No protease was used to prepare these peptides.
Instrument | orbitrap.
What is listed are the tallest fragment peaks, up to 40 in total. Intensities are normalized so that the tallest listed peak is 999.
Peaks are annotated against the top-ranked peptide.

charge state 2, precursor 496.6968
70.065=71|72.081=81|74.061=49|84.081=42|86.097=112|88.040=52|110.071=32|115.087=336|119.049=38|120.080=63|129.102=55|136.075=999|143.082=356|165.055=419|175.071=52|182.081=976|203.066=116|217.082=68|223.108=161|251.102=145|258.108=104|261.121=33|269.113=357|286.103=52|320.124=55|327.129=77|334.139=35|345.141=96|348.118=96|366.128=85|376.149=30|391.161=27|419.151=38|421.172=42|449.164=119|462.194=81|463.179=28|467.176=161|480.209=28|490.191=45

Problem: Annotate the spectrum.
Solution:
182.081: y1
269.113: y2
143.082: b2
258.108: b3
345.141: b4
251.102: y2-H2O
366.128: y3-H2O
467.176: y4-H2O
327.129: b4-H2O
490.191: b5-H2O
115.087: a2
175.071: internal-DS-CO
203.066: internal-DS
217.082: internal-TD
74.061: Imm-T
88.040: Imm-D
136.075: Imm-Y

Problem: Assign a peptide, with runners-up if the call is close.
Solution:
  AADSYTDSY: 98%

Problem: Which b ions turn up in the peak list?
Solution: b2, b3 and b4.

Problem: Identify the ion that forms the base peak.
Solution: m/z 136.075 = Imm-Y; the immonium ion of tyrosine.